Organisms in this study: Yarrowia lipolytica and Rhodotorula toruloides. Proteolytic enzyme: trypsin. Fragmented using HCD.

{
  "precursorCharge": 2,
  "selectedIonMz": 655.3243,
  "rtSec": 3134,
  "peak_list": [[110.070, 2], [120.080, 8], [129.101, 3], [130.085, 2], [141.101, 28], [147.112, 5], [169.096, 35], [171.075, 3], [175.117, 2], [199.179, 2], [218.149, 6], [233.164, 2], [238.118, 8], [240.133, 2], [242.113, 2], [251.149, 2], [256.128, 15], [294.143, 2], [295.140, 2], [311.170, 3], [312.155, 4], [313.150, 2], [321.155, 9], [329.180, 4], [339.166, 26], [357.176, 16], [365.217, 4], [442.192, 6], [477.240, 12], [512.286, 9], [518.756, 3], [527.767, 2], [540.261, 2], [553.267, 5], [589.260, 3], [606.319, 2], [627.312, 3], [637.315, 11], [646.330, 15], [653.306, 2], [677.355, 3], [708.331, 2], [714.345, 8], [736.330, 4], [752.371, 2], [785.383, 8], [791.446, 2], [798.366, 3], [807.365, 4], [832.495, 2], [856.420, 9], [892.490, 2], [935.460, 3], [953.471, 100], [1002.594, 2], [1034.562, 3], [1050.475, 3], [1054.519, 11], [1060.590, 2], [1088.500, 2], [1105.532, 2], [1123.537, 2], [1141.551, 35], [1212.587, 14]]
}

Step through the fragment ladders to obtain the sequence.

Precursor m/z 655.3243 at 2+ works out to 1308.634 Da neutral mass.

y series, C-terminal end first, starting from the mass of water plus a proton (19.018):
y1 147.112: +128.094 = K
y2 218.149: +71.037 = A
y3 365.217: +147.068 = F
y4 512.286: +147.069 = F
y5 627.312: +115.026 = D
y6 714.345: +87.033 = S
y7 785.383: +71.038 = A
y8 856.420: +71.037 = A
y9 953.471: +97.051 = P
y10 1054.519: +101.048 = T
y11 1141.551: +87.032 = S
y12 1212.587: +71.036 = A
From the last y ion to the intact peptide (MH+): 97.05 = P

b ladder, read from the N-terminal end, beginning with a proton (1.007):
b2 169.096: +168.089 = a mass that would fit A + P
b3 256.128: +87.032 = S
b4 357.176: +101.048 = T
b ion 798.366: +441.190 = a gap that this step does not resolve

The peptide that matches is PASTPAASDFFAK, with a calculated mass of 1308.635 Da.

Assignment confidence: 0.99
Fragment matches: y9+ = 953.47 | b2+ = 169.10 | y11+ = 1141.55 | a2+ = 141.10 | b4-H2O+ = 339.17 | b4+ = 357.18 | b3+ = 256.13 | y12+ = 1212.59 | y9++ = 477.24 | y10+ = 1054.52 | y8+ = 856.42 | y4+ = 512.29 | y7+ = 785.38 | b3-H2O+ = 238.12 | y6+ = 714.35 | imm. F = 120.08 | y2+ = 218.15 | int(PAASD) = 442.19 | y1+ = 147.11 | a4+ = 329.18 | y3+ = 365.22 | y1-H2O+ = 129.10 | y10-H2O++ = 518.76 | int(PAASDF) = 589.26 | y5+ = 627.31 | b9+ = 798.37 | y9-H2O+ = 935.46 | y1-NH3+ = 130.09 | int(PAA) = 240.13 | y10++ = 527.77 | y11-H2O+ = 1123.54